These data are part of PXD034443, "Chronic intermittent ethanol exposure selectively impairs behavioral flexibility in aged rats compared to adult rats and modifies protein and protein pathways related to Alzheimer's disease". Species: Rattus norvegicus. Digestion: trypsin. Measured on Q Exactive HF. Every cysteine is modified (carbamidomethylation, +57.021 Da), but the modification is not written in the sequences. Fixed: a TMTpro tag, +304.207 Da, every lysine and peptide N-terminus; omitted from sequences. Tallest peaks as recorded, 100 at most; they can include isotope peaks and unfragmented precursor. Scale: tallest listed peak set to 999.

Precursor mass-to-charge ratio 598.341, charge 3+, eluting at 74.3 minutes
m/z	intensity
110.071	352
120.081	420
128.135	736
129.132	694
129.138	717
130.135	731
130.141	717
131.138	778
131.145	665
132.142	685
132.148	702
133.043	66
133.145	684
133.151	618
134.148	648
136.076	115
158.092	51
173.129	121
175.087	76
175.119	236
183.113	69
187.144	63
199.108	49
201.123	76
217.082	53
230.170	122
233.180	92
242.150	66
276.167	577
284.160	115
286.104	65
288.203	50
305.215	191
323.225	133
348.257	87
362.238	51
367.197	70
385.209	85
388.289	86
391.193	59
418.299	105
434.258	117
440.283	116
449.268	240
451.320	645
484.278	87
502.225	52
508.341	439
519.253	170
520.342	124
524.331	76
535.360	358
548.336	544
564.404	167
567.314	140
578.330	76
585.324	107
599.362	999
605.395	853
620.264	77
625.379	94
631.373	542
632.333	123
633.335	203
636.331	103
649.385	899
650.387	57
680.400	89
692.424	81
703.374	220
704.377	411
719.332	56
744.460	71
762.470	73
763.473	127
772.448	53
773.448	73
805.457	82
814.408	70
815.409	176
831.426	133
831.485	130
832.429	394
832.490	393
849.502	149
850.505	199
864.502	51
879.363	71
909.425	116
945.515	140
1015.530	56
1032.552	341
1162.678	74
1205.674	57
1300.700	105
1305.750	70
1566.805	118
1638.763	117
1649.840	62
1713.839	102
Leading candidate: GSVTISLQALQDTR
How sure: 99%
Mods: only the fixed ones
Chemical formula: C70[13C]7H134N20[15N]2O26
Theoretical neutral mass: 1792.0015 Da
Explained intensity: 55%
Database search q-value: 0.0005
Observed mass: 1792.001 Da
Ions assigned: reporter ion 128.135, reporter ion 129.132, reporter ion 129.138, reporter ion 130.135, reporter ion 130.141, reporter ion 131.138, reporter ion 131.145, reporter ion 132.142, reporter ion 132.148, reporter ion 133.145, reporter ion 133.151, reporter ion 134.148, y1-NH3 158.092, y1 175.119, y2 276.167, cleaved tag 305.215, b1 362.238, y3 391.193, b2 449.268, y4-NH3 502.225, y4 519.253, a3 520.342, b3 548.336, b4-H2O 631.373, y5 632.333, b4 649.385, b4 iso1 650.387, y6 703.374, b5-H2O 744.460, b5 762.470, y7-NH3 814.408, y7 831.426, b6-H2O 831.485, b6 849.502